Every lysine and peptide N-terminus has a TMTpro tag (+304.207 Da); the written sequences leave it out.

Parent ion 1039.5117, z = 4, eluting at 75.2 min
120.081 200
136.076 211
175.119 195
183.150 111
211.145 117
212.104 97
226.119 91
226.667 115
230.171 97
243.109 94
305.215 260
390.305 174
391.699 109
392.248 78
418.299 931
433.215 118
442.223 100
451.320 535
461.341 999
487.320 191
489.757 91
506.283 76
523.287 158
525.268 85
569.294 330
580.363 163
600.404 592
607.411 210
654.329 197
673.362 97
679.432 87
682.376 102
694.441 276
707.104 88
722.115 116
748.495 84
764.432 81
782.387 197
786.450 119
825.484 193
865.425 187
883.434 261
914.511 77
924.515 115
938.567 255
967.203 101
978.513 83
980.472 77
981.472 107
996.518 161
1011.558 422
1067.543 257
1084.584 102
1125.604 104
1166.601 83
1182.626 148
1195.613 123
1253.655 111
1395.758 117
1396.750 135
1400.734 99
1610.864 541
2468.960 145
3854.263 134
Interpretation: SMMQTLAQNPDFAAQM[Oxidation]M[Oxidation]VNVPLFAGNPQLQEQLR
Match confidence: 0.99
Chemical formula: C173[13C]7H289N47[15N]2O55S4; Error: -4.9 ppm; Explained intensity: 33%; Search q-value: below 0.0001; Protein match: Ubiquilin-4 (UBQLN4, Q9NRR5); Protein's organism: Homo sapiens; Precursor neutral mass: 4154.018 Da; Residues the ladder does not order: A7-Q8, N9-V20, P21-L22, Q30-L33
Peak identities:
120.081 200 imm(F)
136.076 211 ?
175.119 195 y1
183.150 111 ?
211.145 117 ?
212.104 97 ?
226.119 91 ?
226.667 115 ?
230.171 97 ?
243.109 94 int(AGN)
305.215 260 cleaved tag
390.305 174 ?
391.699 109 ?
392.248 78 b1
418.299 931 ?
433.215 118 ?
442.223 100 ?
451.320 535 ?
461.341 999 ?
487.320 191 ?
489.757 91 ?
506.283 76 y8²⁺
523.287 158 b2
525.268 85 ?
569.294 330 ?
580.363 163 ?
600.404 592 ?
607.411 210 ?
654.329 197 b3
673.362 97 y5
679.432 87 ?
682.376 102 ?
694.441 276 ?
707.104 88 ?
722.115 116 ?
748.495 84 ?
764.432 81 ?
782.387 197 b4
786.450 119 y6
825.484 193 ?
865.425 187 b5-H2O
883.434 261 b5
914.511 77 y7
924.515 115 ?
938.567 255 ?
967.203 101 ?
978.513 83 b6-H2O
980.472 77 ?
981.472 107 ?
996.518 161 b6
1011.558 422 y8
1067.543 257 ?
1084.584 102 ?
1125.604 104 y9
1166.601 83 ?
1182.626 148 y10
1195.613 123 b8
1253.655 111 y11
1395.758 117 ?
1396.750 135 ?
1400.734 99 y12
1610.864 541 y14
2468.960 145 ?
3854.263 134 ?

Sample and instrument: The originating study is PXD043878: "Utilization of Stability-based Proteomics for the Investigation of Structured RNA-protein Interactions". The sample is from Homo sapiens. Recorded for this sample: strain: LNCaP; material: nuclear lysate. Cleavage enzyme: trypsin. Instrument: Orbitrap Exploris 480; fragmentation: HCD.